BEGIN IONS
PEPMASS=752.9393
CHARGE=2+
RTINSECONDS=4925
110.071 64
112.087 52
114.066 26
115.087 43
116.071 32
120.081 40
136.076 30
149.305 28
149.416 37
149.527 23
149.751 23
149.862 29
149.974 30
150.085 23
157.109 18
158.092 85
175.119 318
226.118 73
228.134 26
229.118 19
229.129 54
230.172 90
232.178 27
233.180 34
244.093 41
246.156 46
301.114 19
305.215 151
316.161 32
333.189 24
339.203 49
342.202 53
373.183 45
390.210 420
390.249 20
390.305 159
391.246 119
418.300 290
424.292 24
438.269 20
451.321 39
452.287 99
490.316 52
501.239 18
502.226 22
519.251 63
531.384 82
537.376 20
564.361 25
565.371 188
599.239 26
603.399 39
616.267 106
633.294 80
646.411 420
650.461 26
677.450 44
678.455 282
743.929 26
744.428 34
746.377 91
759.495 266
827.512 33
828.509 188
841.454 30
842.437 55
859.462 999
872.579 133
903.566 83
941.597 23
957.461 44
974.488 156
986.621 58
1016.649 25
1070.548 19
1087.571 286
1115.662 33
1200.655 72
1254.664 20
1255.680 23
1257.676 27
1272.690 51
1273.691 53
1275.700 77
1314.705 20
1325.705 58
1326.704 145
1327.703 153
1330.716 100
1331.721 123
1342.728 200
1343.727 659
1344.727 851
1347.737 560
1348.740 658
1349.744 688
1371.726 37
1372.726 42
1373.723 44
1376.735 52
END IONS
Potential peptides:
#1 [TMTpro]-ILDLLNEGSAR	confident
Theoretical neutral mass: 1503.8581 Da
Precursor error: +3.9 ppm
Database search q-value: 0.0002
Protein's organism: Homo sapiens
Neutral mass: 1503.864 Da
Stretches of unproven order: none
Explained peaks: 175.119 -> y1; 246.156 -> y2; 333.189 -> y3; 390.210 -> y4; 519.251 -> y5; 633.294 -> y6; 746.377 -> y7; 859.462 -> y8; 974.488 -> y9; 1087.571 -> y10; 418.300 -> b1; 531.384 -> b2; 646.411 -> b3; 759.495 -> b4; 872.579 -> b5; 986.621 -> b6; 1115.662 -> b7; 157.109 -> y1-H2O; 158.092 -> y1-NH3; 229.129 -> y2-NH3; 316.161 -> y3-NH3; 373.183 -> y4-NH3; 501.239 -> y5-H2O; 502.226 -> y5-NH3; 616.267 -> y6-NH3; 841.454 -> y8-H2O; 842.437 -> y8-NH3; 957.461 -> y9-NH3; 1070.548 -> y10-NH3; 390.305 -> a1; 743.929 -> prec-H2O++; 744.428 -> prec-NH3++; 301.114 -> int NEG; 342.202 -> int LDL; 112.087 -> Imm-R-NH3; 305.215 -> tag ion

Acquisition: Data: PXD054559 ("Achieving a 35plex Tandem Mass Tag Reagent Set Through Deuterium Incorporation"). Taxon: Homo sapiens. Conditions of this sample: material: cells. The proteins were cleaved with trypsin. The experiment used HCD for fragmentation.